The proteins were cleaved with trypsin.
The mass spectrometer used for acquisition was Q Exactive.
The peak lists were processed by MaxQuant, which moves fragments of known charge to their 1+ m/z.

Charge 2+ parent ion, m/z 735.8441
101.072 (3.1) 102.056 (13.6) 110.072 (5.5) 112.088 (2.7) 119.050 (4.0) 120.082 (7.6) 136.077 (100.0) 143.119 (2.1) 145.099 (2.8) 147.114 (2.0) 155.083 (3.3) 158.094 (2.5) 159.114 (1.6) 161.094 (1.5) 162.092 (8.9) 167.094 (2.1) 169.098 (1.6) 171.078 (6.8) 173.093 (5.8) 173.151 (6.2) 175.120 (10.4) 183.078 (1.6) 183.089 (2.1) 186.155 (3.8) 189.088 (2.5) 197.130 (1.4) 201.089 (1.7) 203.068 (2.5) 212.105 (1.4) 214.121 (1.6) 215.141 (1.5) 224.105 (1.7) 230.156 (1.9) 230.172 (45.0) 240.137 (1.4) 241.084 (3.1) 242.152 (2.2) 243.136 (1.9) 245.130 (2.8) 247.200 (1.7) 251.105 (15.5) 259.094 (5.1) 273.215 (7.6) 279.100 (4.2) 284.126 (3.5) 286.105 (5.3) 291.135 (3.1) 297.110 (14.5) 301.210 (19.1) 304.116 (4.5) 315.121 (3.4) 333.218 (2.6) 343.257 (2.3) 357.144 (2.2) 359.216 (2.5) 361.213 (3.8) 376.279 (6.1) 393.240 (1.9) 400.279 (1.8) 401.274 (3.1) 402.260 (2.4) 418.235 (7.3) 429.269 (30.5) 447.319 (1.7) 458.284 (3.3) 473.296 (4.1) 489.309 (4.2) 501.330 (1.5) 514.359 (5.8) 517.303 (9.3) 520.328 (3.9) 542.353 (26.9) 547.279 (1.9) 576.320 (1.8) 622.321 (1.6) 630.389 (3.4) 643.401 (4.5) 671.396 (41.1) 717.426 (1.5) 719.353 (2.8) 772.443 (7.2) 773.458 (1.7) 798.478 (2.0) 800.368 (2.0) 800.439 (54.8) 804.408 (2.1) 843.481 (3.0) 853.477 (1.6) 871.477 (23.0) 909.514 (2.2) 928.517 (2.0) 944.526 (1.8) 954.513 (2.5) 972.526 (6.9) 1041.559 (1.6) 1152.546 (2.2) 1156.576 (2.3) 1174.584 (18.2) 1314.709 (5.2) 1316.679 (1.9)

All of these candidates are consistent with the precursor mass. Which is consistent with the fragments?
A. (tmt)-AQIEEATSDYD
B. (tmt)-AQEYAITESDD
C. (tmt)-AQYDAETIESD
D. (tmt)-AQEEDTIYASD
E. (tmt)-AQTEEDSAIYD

A; (tmt)-AQIEEATSDYD. A count of matched b and y ions gives 9 for A, 2 for B, 2 for C, 2 for D and 4 for E.

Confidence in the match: confident, 99%
Labelled peaks: {"imm Y": 136.077, "b5": 800.439, "whole tag": 230.172, "b4": 671.396, "b2": 429.269, "b3": 542.353, "b6": 871.477, "b1": 301.210, "b9": 1174.584, "y2": 297.110, "imm E": 102.056, "a1": 273.215, "a5": 772.443, "b7": 972.526, "internal-TS-H2O": 171.078, "a3": 514.359, "internal-AT": 173.093, "internal-TSD-H2O": 286.105, "internal-EE": 259.094, "internal-TSD": 304.116, "a4": 643.401, "y2-H2O": 279.100, "internal-AT-H2O": 155.083, "internal-EE-H2O": 241.084, "imm Q": 101.072, "a2": 401.274, "a6": 843.481, "internal-AT-CO": 145.099, "internal-SD": 203.068, "b7-H2O": 954.513, "internal-TS": 189.088, "b9-H2O": 1156.576, "internal-QI": 242.152, "internal-IE": 243.136, "a7": 944.526, "internal-EA": 201.089, "internal-EA-H2O": 183.078, "internal-IE-CO": 215.141, "internal-TS-CO": 161.094}